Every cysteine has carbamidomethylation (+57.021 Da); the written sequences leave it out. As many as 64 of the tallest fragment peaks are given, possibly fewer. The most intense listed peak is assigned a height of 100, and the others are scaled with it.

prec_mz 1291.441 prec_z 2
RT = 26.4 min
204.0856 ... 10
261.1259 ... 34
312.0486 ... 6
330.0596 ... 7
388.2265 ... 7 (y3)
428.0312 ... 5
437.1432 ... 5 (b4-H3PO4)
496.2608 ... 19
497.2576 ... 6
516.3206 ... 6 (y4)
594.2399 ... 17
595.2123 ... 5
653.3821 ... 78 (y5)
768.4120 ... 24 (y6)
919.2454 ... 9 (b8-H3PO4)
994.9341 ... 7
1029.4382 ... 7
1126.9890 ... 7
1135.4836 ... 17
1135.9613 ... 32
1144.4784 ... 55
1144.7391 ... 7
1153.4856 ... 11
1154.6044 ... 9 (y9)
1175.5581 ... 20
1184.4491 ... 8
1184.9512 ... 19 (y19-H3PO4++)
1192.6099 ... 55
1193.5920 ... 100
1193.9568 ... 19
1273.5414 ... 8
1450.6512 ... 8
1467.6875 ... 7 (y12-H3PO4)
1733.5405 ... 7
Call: DDS[+79.9663]HS[+79.9663]AEDS[+79.9663]EDEKEDHKNVR (likely, 75%)

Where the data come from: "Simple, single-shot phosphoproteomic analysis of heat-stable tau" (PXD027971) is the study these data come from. The study covers Macaca mulatta and Rattus norvegicus. Proteins were proteolysed with trypsin. Spectrometer: Q Exactive.